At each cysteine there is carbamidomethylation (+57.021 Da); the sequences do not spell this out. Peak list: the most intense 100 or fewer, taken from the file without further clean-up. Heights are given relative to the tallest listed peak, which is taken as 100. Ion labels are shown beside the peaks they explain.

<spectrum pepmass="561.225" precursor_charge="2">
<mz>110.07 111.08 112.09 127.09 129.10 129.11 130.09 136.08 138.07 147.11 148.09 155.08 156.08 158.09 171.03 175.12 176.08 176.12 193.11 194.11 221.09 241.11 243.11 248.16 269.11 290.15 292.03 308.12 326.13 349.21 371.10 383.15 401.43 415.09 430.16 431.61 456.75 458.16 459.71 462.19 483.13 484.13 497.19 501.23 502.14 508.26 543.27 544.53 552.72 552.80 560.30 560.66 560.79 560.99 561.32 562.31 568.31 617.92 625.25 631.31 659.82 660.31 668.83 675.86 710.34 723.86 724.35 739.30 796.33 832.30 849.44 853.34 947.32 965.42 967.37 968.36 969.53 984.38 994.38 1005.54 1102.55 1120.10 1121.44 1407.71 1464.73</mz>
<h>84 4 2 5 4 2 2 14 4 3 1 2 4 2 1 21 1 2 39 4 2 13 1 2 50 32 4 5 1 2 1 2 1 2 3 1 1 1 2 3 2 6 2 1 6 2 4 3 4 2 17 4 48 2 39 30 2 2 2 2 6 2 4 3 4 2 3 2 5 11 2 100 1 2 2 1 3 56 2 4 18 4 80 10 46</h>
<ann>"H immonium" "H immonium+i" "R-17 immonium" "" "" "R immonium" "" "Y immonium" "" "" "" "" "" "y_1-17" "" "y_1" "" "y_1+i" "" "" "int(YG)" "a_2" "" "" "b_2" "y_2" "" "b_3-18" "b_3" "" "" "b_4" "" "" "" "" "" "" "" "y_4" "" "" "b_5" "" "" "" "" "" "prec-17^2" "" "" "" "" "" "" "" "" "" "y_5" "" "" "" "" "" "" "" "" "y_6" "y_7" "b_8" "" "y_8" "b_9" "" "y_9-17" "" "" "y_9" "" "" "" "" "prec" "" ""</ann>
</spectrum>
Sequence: HMGGNYGDDR - 99%
Modified residues: none; Elemental formula: C44H64N16O17S; Matched intensity: 57%; Protein: RNA-binding protein FUS (FUS, P35637); Peptide ends: one end was not made by the enzyme

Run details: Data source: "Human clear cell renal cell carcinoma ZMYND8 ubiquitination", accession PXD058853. Biological source: Homo sapiens. Sample conditions: strain: HEK293T; material: cell lysate immunoprecipitate; genotype: overexpression of tagged ZMYND8, ubiquitin and SPOP. Digestion enzyme: trypsin. Spectrometer: LTQ Orbitrap Elite. Fragments with a clear isotope pattern were recalculated as singly charged ions.